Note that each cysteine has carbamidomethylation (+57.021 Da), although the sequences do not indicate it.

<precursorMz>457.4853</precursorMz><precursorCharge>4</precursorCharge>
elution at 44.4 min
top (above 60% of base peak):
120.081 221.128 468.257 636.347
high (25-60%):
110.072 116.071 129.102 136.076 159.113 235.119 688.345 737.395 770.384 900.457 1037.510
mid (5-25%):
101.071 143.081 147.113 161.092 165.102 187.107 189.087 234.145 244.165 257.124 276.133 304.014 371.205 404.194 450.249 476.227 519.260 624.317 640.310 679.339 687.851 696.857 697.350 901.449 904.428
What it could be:
1. VSTFQQVHYTPAPHSK: 99%
Modifications: none | Precursor error: +0.5 ppm | Explained intensity: 77% | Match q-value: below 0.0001 | Precursor neutral mass: 1825.912 Da | Stretches of unproven order: V1-S2, Q5-V7, P11-A12
Fragment ions:
immonium Q: 101.071
immonium H: 110.072
immonium F: 120.081
y1-18: 129.102
immonium Y: 136.076
y1: 147.113
a2: 159.113
int(ST-28): 161.092
b2: 187.107
int(ST): 189.087
y2: 234.145
int(PH): 235.119
int(QQ): 257.124
int(FQ): 276.133
y3: 371.205
int(FQQ): 404.194
y4-18: 450.249
y4: 468.257
y9^2+: 519.260
y11-17^2+: 624.317
y6: 636.347
y12-18^2+: 687.851
y12-17^2+: 688.345
y12^2+: 696.857
y7: 737.395
y13^2+: 770.384
y8: 900.457
y9: 1037.510

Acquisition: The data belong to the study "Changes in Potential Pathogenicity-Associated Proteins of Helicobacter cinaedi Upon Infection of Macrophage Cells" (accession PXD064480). The biological material was derived from Helicobacter cinaedi CCUG 18818 = ATCC BAA-847. Digest: trypsin. Acquisition was done on Q Exactive HF.